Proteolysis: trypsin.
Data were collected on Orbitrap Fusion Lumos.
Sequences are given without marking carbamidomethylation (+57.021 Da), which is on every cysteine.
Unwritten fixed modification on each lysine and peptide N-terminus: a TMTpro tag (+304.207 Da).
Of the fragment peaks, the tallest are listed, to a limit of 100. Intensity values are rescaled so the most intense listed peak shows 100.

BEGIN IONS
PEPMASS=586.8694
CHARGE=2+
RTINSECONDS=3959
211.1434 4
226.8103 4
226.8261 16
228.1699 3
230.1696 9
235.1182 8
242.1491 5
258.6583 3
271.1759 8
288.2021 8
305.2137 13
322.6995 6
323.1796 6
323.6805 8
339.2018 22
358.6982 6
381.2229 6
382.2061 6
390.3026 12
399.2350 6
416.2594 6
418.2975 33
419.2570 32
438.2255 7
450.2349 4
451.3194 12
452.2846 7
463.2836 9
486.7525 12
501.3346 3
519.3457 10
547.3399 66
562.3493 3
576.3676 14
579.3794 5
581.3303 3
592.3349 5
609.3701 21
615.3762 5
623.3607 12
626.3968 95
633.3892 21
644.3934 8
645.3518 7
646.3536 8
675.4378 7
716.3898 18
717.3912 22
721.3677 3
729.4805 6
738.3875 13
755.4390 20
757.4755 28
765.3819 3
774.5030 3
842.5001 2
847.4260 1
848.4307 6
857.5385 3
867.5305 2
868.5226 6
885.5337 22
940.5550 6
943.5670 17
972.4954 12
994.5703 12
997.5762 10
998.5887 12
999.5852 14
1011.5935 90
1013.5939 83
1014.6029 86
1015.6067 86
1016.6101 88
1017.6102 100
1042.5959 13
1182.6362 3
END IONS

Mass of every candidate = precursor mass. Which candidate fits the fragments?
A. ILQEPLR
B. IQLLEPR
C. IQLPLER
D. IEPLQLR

D = IEPLQLR. Counting the matched b and y ions gives 4 for A, 2 for B, 2 for C and 9 for D.

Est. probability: 0.95
Peak assignments: 626.3968 [y5], 547.3399 [b2], 418.2975 [b1], 757.4755 [b4], 885.5337 [b5], 339.2018 [internal PLQ], 609.3701 [y5-NH3], 755.4390 [y6], 305.2137 [intact tag], 390.3026 [a1], 519.3457 [a2], 644.3934 [b3], 288.2021 [y2], 271.1759 [y2-NH3], 452.2846 [internal PLQL], 729.4805 [a4], 399.2350 [y3-NH3], 416.2594 [y3], 857.5385 [a5], 867.5305 [b5-H2O]